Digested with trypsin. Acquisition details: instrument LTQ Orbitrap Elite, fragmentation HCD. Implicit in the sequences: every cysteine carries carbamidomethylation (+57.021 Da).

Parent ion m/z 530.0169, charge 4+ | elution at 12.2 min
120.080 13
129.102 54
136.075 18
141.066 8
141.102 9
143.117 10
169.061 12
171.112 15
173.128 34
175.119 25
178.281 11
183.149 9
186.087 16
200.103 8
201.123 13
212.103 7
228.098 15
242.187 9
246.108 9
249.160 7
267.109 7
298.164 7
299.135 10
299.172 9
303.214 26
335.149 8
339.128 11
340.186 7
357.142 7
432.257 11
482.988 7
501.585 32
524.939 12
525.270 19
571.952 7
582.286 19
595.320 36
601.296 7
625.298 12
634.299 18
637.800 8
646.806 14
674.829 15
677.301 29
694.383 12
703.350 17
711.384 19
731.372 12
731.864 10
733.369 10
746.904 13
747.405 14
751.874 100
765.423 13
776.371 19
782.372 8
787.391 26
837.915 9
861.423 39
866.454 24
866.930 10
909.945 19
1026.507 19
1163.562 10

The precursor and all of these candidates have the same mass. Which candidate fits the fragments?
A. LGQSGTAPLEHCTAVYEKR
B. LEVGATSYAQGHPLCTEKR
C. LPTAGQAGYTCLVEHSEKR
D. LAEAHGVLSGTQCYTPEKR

A, peptide LGQSGTAPLEHCTAVYEKR. Matched b and y ions by option: 20 for A, 3 for B, 3 for C and 4 for D.

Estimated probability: 0.99
Peak annotations:
- 175.12: y1+
- 303.21: y2+
- 432.26: y3+
- 595.32: y4+
- 298.16: y4++
- 694.38: y5+
- 765.42: y6+
- 1026.51: y8+
- 1163.56: y9+
- 582.29: y9++
- 646.81: y10++
- 703.35: y11++
- 751.87: y12++
- 501.59: y12+++
- 787.39: y13++
- 525.27: y13+++
- 837.92: y14++
- 909.95: y16++
- 171.11: b2+
- 299.17: b3+
- 637.80: y10-H2O++
- 143.12: a2+
- 186.09: int(GQ)
- 228.10: int(SGT-H2O)
- 246.11: int(SGT)
- 267.11: int(EH)
- 340.19: int(PLE)
- 136.08: immonium Y